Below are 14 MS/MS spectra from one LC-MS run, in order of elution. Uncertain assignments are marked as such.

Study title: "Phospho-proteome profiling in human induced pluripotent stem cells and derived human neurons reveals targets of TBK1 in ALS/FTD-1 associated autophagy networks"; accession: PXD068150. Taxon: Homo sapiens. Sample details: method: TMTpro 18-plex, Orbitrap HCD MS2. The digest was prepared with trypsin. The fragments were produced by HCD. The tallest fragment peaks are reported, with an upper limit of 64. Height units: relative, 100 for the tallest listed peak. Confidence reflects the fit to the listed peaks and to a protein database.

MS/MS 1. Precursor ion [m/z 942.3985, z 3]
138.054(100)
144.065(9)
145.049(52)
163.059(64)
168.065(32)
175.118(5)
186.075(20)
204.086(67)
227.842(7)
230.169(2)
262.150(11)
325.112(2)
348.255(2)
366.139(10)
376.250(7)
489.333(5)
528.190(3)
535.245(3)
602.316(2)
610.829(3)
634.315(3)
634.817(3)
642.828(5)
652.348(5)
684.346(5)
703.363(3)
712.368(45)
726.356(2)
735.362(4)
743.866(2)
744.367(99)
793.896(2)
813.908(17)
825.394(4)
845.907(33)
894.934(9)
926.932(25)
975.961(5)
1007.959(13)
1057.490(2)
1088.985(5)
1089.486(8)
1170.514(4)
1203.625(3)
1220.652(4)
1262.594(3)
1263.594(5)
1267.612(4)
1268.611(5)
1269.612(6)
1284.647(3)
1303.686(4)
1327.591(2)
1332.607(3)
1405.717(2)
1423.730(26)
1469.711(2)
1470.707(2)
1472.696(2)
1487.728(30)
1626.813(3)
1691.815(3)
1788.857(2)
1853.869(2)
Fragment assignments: {"HexNAc fragment": 138.054, "Y1^2": 744.367, "HexNAc": 204.086, "Y2^2": 845.907, "HexNAc-2H2O": 168.065, "Y1": 1487.728, "Y3^2": 926.932, "HexNAc-H2O": 186.075, "Y4^2": 1007.959, "y2": 262.150, "HexHexNAc": 366.139, "HexNAc fragment": 144.065, "Y5^2 iso1": 1089.486, "b1": 376.250, "b2": 489.333, "Y0^2": 642.828, "y1": 175.118, "Y5^2": 1088.985, "y5": 535.245, "Hex2HexNAc": 528.190, "Y0": 1284.647, "a1": 348.255}
Peptide call: (tmtpro)-ALM(ox)N(HexNAc2Hex7)GSESR
Confidence in the match: 90%
Formula: C103[13C]7H186N16[15N]2O64S
Protein's organism: Homo sapiens

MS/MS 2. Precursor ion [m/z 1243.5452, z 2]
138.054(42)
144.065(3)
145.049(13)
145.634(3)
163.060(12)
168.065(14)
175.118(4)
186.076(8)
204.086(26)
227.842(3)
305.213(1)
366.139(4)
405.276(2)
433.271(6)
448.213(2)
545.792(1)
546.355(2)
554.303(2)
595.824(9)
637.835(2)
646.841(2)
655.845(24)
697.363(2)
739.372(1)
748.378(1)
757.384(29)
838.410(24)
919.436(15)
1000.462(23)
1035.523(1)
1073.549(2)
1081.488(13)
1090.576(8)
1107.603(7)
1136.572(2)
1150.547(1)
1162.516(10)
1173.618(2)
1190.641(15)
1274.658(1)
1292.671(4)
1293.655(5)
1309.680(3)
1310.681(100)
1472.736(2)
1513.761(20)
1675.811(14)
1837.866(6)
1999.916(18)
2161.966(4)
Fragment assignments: {"Y1": 1310.681, "HexNAc fragment": 138.054, "Y2^2": 757.384, "HexNAc": 204.086, "Y3^2": 838.410, "Y1^2": 655.845, "Y5^2": 1000.462, "Y2": 1513.761, "Y5": 1999.916, "Y4^2": 919.436, "HexNAc-2H2O": 168.065, "Y3": 1675.811, "HexNAc-H2O": 186.076, "Y0": 1107.603, "Y4": 1837.866, "b1": 433.271, "y1": 175.118, "HexHexNAc": 366.139, "HexNAc fragment": 144.065, "Y0^2": 554.303, "b2": 546.355, "a1": 405.276, "y4": 448.213, "intact tag": 305.213}
Peptide call: (tmtpro)-QLN(HexNAc2Hex6)GSER
Confidence in the match: 90%
Formula: C91[13C]7H165N15[15N]2O56
Protein's organism: Homo sapiens

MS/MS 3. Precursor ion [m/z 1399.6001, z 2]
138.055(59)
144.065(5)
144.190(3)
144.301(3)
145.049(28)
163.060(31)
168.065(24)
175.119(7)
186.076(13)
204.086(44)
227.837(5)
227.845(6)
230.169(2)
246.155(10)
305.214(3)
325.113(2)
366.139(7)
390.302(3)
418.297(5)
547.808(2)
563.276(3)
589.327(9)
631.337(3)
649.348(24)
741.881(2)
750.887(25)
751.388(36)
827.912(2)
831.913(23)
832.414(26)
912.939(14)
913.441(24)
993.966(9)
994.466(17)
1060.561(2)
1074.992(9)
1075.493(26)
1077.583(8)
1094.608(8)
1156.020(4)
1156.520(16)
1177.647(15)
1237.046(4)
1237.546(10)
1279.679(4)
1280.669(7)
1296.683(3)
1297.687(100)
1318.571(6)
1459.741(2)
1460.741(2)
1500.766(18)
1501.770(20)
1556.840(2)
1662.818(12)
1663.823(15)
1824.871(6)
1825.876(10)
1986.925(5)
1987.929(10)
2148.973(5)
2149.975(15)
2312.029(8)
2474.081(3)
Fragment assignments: {"Y1": 1297.687, "HexNAc fragment": 138.055, "HexNAc": 204.086, "Y2^2 iso1": 751.388, "Y3^2 iso1": 832.414, "Y2^2": 750.887, "Y4^2 iso1": 913.441, "Y1^2": 649.348, "HexNAc-2H2O": 168.065, "Y3^2": 831.913, "Y2 iso1": 1501.770, "Y2": 1500.766, "Y5^2 iso1": 994.466, "Y3 iso1": 1663.823, "Y4^2": 912.939, "HexNAc-H2O": 186.076, "Y3": 1662.818, "y2": 246.155, "Y5 iso1": 1987.929, "Y4 iso1": 1825.876, "Y5^2": 993.966, "Y0": 1094.608, "HexHexNAc": 366.139, "y1": 175.119, "Y4": 1824.871, "b1": 418.297, "Y5": 1986.925, "HexNAc fragment": 144.065, "a1": 390.302, "intact tag": 305.214, "y5": 563.276, "Y0^2": 547.808}
Peptide call: (tmtpro)-IN(HexNAc2Hex8)STEAR at M+1
Confidence in the match: 90%
Formula: C103[13C]7H186N14[15N]2O66
Protein's organism: Homo sapiens

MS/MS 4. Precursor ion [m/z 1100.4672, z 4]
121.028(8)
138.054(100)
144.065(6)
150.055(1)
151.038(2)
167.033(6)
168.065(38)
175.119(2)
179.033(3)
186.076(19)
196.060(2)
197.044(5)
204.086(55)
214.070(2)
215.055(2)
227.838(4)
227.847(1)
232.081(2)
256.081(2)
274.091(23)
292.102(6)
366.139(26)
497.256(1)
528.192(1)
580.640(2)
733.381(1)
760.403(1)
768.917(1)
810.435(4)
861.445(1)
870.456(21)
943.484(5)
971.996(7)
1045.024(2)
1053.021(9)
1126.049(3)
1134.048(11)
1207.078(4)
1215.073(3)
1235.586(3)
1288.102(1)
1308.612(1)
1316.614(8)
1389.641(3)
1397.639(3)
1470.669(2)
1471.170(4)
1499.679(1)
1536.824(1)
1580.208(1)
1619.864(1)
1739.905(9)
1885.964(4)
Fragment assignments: {"HexNAc fragment": 138.054, "HexNAc": 204.086, "HexNAc-2H2O": 168.065, "HexHexNAc": 366.139, "NeuAc-H2O": 274.091, "Y1^2": 870.456, "HexNAc-H2O": 186.076, "Y4^2": 1134.048, "Y3^2": 1053.021, "Y1": 1739.905, "Y2^2": 971.996, "HexNAc fragment": 144.065, "NeuAc": 292.102, "Y1+Fuc^2": 943.484, "Y1+Fuc": 1885.964, "Y5^2": 1215.073, "Y2+Fuc^2": 1045.024, "y1": 175.119, "Y1^3": 580.640, "Y0": 1536.824, "Y0^2": 768.917, "y4": 497.256, "y6": 733.381, "y7": 861.445, "Hex2HexNAc": 528.192}
Peptide call: (tmtpro)-GNVTQHVQGHR carrying about 2862 Da of N-glycan of unsettled composition
Confidence in the match: 90%

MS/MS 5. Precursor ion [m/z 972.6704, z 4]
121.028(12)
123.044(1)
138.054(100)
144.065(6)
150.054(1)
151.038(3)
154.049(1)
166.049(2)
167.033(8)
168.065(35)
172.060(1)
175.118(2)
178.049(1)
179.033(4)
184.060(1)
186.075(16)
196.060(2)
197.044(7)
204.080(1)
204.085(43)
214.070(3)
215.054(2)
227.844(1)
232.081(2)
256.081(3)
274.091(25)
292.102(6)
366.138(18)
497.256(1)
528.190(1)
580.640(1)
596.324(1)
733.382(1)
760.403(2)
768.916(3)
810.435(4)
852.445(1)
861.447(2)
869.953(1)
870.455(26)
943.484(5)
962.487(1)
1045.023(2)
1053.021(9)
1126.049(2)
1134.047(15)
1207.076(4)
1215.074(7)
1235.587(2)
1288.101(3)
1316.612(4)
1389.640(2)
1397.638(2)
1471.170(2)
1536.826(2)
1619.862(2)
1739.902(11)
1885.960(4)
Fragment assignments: {"HexNAc fragment": 138.054, "HexNAc": 204.085, "HexNAc-2H2O": 168.065, "Y1^2": 870.455, "NeuAc-H2O": 274.091, "HexHexNAc": 366.138, "HexNAc-H2O": 186.075, "Y4^2": 1134.047, "Y1": 1739.902, "Y3^2": 1053.021, "Y5^2": 1215.074, "NeuAc": 292.102, "HexNAc fragment": 144.065, "Y1+Fuc^2": 943.484, "Y1+Fuc": 1885.960, "Y0^2": 768.916, "Y0": 1536.826, "y1": 175.118, "Y2+Fuc^2": 1045.023, "y7": 861.447, "y6": 733.382, "Hex2HexNAc": 528.190, "y8": 962.487, "y4": 497.256, "y5": 596.324, "Y1^3": 580.640}
Peptide call: (tmtpro)-GN(HexNAc4Hex5Fuc1NeuAc2)VTQHVQGHR
Confidence in the match: 90%
Formula: C148[13C]7H252N28[15N]2O84
Protein's organism: Homo sapiens

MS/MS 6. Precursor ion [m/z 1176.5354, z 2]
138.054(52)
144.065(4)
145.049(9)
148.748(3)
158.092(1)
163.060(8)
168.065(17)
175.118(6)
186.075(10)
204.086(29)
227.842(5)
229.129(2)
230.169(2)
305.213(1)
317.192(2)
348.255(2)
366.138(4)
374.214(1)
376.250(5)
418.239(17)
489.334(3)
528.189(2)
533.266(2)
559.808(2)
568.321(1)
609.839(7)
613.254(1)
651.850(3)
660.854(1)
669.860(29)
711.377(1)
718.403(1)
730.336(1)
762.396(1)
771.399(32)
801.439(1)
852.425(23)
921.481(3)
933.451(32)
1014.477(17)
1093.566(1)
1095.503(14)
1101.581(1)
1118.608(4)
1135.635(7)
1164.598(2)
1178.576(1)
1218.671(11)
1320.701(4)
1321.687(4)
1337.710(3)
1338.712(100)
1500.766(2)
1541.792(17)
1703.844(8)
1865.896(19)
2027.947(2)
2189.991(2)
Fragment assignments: {"Y1": 1338.712, "HexNAc fragment": 138.054, "Y2^2": 771.399, "Y4^2": 933.451, "HexNAc": 204.086, "Y1^2": 669.860, "Y3^2": 852.425, "Y4": 1865.896, "HexNAc-2H2O": 168.065, "Y5^2": 1014.477, "Y2": 1541.792, "y4": 418.239, "HexNAc-H2O": 186.075, "Y3": 1703.844, "Y0": 1135.635, "y1": 175.118, "b1": 376.250, "HexNAc fragment": 144.065, "HexHexNAc": 366.138, "b2": 489.334, "Y5": 2027.947, "Hex2HexNAc": 528.189, "a1": 348.255, "y5": 533.266, "y2-17": 229.129, "y3": 317.192, "b4": 718.403, "b5-18": 801.439, "Y0^2": 568.321, "y1-17": 158.092, "intact tag": 305.213}
Peptide call: (tmtpro)-AIN(HexNAc2Hex5)DTAAR
Confidence in the match: 90%
Formula: C87[13C]7H159N15[15N]2O51
Protein's organism: Homo sapiens

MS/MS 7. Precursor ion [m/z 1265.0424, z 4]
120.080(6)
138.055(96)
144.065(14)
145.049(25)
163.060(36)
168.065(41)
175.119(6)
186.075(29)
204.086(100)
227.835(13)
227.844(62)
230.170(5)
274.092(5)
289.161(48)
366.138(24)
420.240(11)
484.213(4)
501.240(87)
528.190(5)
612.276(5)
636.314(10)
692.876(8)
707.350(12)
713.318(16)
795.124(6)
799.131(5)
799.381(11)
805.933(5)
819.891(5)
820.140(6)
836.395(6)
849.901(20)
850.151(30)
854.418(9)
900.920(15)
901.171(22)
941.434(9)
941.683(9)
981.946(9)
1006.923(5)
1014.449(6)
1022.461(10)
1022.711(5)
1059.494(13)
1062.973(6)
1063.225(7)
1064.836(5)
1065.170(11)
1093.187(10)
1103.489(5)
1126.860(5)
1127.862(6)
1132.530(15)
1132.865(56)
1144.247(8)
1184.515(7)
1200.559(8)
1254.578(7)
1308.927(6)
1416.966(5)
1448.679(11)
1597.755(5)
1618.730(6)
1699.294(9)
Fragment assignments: {"HexNAc": 204.086, "HexNAc fragment": 138.055, "y5": 501.240, "Y1^3 iso1": 1132.865, "y3": 289.161, "HexNAc-2H2O": 168.065, "HexNAc-H2O": 186.075, "HexHexNAc": 366.138, "y7": 713.318, "Y1^3": 1132.530, "HexNAc fragment": 144.065, "b4": 707.350, "b1": 420.240, "Y0^3 iso1": 1065.170, "b3": 636.314, "b5": 854.418, "y11^2": 692.876, "y1": 175.119, "imm F": 120.080, "b6": 1014.449, "Y0^3": 1064.836, "Hex2HexNAc": 528.190, "y5-17": 484.213}
Peptide call: (tmtpro)-DSEAFC(cam)HANC(cam)SGPAPAAK(tmtpro)PDPDGGR, glycosylated (about 1865 Da of glycan, composition uncertain)
Confidence in the match: 90%

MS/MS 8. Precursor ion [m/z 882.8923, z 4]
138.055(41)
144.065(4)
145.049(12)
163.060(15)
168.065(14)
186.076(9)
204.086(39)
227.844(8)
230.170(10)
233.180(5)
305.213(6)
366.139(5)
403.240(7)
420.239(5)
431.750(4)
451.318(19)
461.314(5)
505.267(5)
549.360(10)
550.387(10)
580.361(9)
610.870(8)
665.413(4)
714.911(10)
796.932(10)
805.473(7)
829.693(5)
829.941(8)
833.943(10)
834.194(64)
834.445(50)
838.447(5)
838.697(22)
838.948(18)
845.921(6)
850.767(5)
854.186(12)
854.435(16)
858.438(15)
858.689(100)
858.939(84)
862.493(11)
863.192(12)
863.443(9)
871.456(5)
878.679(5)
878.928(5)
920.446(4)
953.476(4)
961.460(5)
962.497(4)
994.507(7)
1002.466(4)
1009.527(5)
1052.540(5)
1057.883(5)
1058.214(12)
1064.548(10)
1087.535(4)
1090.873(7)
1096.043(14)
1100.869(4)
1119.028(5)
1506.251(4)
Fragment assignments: {"HexNAc fragment": 138.055, "HexNAc": 204.086, "y1": 451.318, "HexNAc-2H2O": 168.065, "Y1^2": 1096.043, "y5": 862.493, "y2": 580.361, "HexNAc-H2O": 186.076, "y4": 805.473, "y4^2": 403.240, "Y0^2": 994.507, "intact tag": 305.213, "y6^2": 505.267, "y6": 1009.527, "HexHexNAc": 366.139, "b1": 420.239, "HexNAc fragment": 144.065, "y5^2": 431.750}
Peptide call: (tmtpro)-DVN(HexNAc2Hex7)C(cam)SVM(ox)GPQEK(tmtpro)
Confidence in the match: 90%
Formula: C128[13C]14H236N20[15N]4O73S2
Protein's organism: Homo sapiens

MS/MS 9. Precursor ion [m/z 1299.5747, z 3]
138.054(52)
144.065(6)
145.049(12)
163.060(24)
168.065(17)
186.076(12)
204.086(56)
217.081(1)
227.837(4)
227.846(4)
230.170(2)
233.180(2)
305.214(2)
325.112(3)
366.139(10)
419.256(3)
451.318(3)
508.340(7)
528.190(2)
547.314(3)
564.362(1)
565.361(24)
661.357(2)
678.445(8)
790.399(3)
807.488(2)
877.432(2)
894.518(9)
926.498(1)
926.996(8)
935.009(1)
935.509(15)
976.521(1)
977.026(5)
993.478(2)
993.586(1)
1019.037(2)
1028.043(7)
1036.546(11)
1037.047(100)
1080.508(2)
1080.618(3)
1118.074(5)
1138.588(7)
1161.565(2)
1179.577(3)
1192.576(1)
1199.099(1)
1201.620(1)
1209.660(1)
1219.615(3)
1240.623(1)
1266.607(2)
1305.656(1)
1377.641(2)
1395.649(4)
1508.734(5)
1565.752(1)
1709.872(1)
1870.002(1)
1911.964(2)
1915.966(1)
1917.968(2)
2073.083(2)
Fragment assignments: {"Y1^2": 1037.047, "HexNAc": 204.086, "HexNAc fragment": 138.054, "y3": 565.361, "HexNAc-2H2O": 168.065, "Y0^2": 935.509, "HexNAc-H2O": 186.076, "HexHexNAc": 366.139, "y6": 894.518, "y4": 678.445, "Y2^2": 1138.588, "y2": 508.340, "HexNAc fragment": 144.065, "Y3^2": 1219.615, "b1": 419.256, "y8": 1080.618, "y1": 451.318, "b2": 547.314, "b4": 790.399, "y5": 807.488, "Hex2HexNAc": 528.190, "Y1": 2073.083, "b3": 661.357, "b5": 877.432, "intact tag": 305.214, "y7": 993.586, "b8": 1192.576, "Y0": 1870.002, "b9": 1305.656, "y9": 1209.660, "internal ES": 217.081}
Peptide call: (tmtpro)-NQN(HexNAc2Hex10)ESVSEIGGK(tmtpro)
Confidence in the match: 90%
Formula: C142[13C]14H260N20[15N]4O88
Protein's organism: Homo sapiens

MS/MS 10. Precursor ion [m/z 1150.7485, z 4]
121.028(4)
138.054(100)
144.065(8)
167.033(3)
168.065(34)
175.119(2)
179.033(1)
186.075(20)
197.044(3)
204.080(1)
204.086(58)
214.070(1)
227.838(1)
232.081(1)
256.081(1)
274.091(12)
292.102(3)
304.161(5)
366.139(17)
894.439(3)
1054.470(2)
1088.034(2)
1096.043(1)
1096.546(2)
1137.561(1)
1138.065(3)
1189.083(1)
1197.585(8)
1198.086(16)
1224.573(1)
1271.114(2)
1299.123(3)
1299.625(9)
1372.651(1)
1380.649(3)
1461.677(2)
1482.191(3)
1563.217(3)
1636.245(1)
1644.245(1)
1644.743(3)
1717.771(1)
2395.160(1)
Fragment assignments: {"HexNAc fragment": 138.054, "HexNAc": 204.086, "HexNAc-2H2O": 168.065, "HexNAc-H2O": 186.075, "HexHexNAc": 366.139, "Y1^2 iso1": 1198.086, "NeuAc-H2O": 274.091, "Y2^2 iso1": 1299.625, "HexNAc fragment": 144.065, "Y1^2": 1197.585, "y2": 304.161, "NeuAc": 292.102, "Y2^2": 1299.123, "y7": 894.439, "Y0^2 iso1": 1096.546, "y8": 1054.470, "y1": 175.119, "Y0^2": 1096.043, "y10": 1224.573}
Peptide call: (tmtpro)-N(HexNAc5Hex5NeuAc2)TTQFAAVC(cam)PQHLDER at M+1
Confidence in the match: 90%
Formula: C179[13C]7H297N33[15N]2O96S
Protein's organism: Homo sapiens

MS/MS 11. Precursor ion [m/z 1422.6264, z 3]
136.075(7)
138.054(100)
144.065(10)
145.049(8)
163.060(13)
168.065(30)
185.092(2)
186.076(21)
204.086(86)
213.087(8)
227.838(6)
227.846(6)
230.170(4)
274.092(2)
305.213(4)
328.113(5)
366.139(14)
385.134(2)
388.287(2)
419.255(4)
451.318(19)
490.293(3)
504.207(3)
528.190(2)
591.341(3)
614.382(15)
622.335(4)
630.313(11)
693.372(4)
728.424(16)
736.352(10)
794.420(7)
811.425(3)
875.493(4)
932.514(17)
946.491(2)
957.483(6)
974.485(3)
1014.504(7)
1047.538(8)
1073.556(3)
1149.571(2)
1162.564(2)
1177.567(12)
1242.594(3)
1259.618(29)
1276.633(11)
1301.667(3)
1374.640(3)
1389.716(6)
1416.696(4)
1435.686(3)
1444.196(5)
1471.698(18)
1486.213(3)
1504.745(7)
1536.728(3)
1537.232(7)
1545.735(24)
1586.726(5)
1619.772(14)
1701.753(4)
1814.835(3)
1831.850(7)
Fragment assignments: {"HexNAc fragment": 138.054, "HexNAc": 204.086, "HexNAc-2H2O": 168.065, "y8": 1259.618, "Y1^2": 1545.735, "HexNAc-H2O": 186.076, "y1": 451.318, "y10": 1471.698, "y5": 932.514, "y3": 728.424, "y2": 614.382, "HexHexNAc": 366.139, "y8^2": 630.313, "HexNAc fragment": 144.065, "y10^2": 736.352, "y6": 1047.538, "internal DP": 213.087, "imm Y": 136.075, "y11": 1586.726, "internal DDP": 328.113, "Y0^2": 1444.196, "b10": 1416.696, "intact tag": 305.213, "b1": 419.255, "y4": 875.493, "y12": 1701.753, "y13": 1814.835, "b7": 1073.556, "b6": 974.485, "b5": 811.425, "y8-17": 1242.594, "y9": 1374.640, "b2": 490.293, "b9": 1301.667, "b3": 591.341, "internal PDDG": 385.134, "Hex2HexNAc": 528.190, "internal DP-28": 185.092, "a6": 946.491, "y7": 1162.564}
Peptide call: (tmtpro)-N(HexNAc2Hex6)ATYGYVLDDPDPDDGFNYK(tmtpro)
Confidence in the match: 90%
Formula: C170[13C]14H275N27[15N]4O83
Protein's organism: Homo sapiens

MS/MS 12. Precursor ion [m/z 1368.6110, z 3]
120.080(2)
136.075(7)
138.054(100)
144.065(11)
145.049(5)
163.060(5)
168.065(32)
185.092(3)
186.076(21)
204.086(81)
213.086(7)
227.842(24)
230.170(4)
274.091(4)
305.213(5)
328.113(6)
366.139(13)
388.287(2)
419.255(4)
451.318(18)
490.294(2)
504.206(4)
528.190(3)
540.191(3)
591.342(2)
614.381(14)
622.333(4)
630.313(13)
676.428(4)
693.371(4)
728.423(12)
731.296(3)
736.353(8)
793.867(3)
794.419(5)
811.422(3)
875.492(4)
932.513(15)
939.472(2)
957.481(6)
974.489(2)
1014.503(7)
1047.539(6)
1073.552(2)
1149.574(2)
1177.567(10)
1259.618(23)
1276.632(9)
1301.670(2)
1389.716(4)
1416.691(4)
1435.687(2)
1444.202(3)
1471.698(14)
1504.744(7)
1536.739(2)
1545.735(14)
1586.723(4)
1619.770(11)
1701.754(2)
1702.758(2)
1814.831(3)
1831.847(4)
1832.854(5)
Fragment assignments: {"HexNAc fragment": 138.054, "HexNAc": 204.086, "HexNAc-2H2O": 168.065, "y8": 1259.618, "HexNAc-H2O": 186.076, "y1": 451.318, "y5": 932.513, "Y1^2": 1545.735, "y10": 1471.698, "y2": 614.381, "HexHexNAc": 366.139, "y8^2": 630.313, "y3": 728.423, "HexNAc fragment": 144.065, "y10^2": 736.353, "imm Y": 136.075, "internal DP": 213.086, "y6": 1047.539, "internal DDP": 328.113, "intact tag": 305.213, "b10": 1416.691, "y11": 1586.723, "y4": 875.492, "b1": 419.255, "Hex2HexNAc": 528.190, "b5": 811.422, "internal DP-28": 185.092, "y13": 1814.831, "internal PDPDD": 540.191, "Y0^2": 1444.202, "y11^2": 793.867, "imm F": 120.080, "b7": 1073.552, "b9": 1301.670, "b6": 974.489, "y12 iso1": 1702.758, "b2": 490.294, "b3": 591.342, "y12": 1701.754}
Peptide call: (tmtpro)-N(HexNAc2Hex5)ATYGYVLDDPDPDDGFNYK(tmtpro)
Confidence in the match: 90%
Formula: C164[13C]14H265N27[15N]4O78
Protein's organism: Homo sapiens

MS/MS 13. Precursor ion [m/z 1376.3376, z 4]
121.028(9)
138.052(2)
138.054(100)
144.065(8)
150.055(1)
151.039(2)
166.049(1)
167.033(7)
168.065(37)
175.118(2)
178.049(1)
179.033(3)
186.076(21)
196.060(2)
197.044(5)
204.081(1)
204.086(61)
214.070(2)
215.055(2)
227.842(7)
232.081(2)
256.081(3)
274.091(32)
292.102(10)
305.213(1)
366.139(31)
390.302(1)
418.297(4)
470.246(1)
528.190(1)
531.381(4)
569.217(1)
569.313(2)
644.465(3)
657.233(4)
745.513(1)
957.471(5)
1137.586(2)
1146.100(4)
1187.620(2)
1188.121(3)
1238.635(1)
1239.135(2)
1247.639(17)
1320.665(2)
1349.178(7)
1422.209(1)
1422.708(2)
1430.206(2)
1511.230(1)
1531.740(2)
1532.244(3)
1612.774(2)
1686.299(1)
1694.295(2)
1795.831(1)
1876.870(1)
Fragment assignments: {"HexNAc fragment": 138.054, "HexNAc": 204.086, "HexNAc-2H2O": 168.065, "NeuAc-H2O": 274.091, "HexHexNAc": 366.139, "HexNAc-H2O": 186.076, "Y1^2": 1247.639, "NeuAc": 292.102, "HexNAc fragment": 144.065, "Y2^2": 1349.178, "y9": 957.471, "b1": 418.297, "HexHexNAcNeuAc": 657.233, "b2": 531.381, "Y0^2": 1146.100, "b3": 644.465, "y1": 175.118, "Y1+Fuc^2": 1320.665, "Y2+Fuc^2 iso1": 1422.708, "Y3^2": 1430.206, "y5": 569.313, "b4": 745.513, "a1": 390.302, "y4": 470.246, "Y4^2": 1511.230, "Y2+Fuc^2": 1422.209, "Hex2HexNAc": 528.190, "intact tag": 305.213}
Peptide call: (tmtpro)-ILLTC(cam)SLN(HexNAc6Hex6Fuc1NeuAc3)DSATEVTGHR at M+1
Confidence in the match: 90%
Formula: C213[13C]7H363N35[15N]2O121S
Protein's organism: Homo sapiens

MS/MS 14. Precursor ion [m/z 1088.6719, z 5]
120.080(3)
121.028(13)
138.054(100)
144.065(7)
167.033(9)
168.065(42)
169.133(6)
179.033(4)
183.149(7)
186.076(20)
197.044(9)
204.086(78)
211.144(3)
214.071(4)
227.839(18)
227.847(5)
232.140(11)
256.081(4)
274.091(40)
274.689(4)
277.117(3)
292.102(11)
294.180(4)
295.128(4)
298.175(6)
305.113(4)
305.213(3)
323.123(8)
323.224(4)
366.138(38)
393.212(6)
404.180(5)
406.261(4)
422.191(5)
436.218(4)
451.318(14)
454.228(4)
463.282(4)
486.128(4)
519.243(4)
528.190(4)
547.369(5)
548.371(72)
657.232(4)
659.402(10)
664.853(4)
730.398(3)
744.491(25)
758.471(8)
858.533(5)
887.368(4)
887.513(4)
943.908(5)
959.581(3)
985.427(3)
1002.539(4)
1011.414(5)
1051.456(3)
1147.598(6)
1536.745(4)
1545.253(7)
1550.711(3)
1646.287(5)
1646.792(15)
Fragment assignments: none
Peptide call: unidentified